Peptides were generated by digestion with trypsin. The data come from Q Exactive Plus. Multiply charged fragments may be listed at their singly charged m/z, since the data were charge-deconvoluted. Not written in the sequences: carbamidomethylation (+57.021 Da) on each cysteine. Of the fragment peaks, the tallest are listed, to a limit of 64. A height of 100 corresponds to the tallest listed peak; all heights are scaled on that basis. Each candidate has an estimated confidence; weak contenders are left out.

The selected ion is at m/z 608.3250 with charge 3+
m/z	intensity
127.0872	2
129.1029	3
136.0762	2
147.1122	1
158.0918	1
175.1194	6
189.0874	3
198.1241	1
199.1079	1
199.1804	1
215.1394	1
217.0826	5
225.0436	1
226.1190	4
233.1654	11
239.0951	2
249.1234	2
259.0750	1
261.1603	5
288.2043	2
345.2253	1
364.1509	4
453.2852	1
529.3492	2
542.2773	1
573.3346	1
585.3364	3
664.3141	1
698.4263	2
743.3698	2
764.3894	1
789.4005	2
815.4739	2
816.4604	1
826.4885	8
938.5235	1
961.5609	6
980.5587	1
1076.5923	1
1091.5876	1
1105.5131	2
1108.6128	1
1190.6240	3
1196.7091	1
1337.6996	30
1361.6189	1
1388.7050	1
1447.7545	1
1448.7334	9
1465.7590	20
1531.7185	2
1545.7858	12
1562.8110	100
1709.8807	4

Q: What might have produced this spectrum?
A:
  IFPQFNDRFEAIAVR [99%]

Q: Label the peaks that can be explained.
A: 1562.8110: y13; 1337.6996: y11; 1465.7590: y12; 1545.7858: y13-NH3; 233.1654: a2; 1448.7334: y12-NH3; 175.1194: y1; 961.5609: y8; 261.1603: b2; 226.1190: internal PQ; 1709.8807: y14; 1190.6240: y10; 529.3492: y5; 1447.7545: y12-H2O; 198.1241: internal PQ-CO; 158.0918: y1-NH3; 345.2253: y3; 1076.5923: y9